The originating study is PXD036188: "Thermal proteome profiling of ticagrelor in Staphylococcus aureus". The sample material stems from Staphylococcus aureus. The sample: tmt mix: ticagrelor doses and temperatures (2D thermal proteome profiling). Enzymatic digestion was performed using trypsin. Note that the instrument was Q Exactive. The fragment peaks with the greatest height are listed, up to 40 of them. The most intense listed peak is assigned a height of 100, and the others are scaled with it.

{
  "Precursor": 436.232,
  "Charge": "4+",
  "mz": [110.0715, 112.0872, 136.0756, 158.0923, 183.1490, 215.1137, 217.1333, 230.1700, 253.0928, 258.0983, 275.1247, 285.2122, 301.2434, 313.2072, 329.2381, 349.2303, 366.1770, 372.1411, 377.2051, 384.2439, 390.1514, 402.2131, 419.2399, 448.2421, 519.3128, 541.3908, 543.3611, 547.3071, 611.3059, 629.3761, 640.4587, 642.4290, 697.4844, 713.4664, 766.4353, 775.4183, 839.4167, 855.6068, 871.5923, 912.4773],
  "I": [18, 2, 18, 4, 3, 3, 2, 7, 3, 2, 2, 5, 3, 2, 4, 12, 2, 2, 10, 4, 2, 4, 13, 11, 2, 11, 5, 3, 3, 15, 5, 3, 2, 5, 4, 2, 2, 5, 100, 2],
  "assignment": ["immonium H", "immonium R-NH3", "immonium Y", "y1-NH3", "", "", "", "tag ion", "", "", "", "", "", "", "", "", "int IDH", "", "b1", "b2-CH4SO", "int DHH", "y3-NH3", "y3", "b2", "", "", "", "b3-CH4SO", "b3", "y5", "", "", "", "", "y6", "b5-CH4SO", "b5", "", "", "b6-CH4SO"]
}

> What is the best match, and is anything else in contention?
(tmt)-M(ox)AYIDHHPIPFR [99%]

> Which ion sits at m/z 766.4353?
The ion y6 accounts for m/z 766.4353: the last 6 residues (HPIPFR), charge 1+.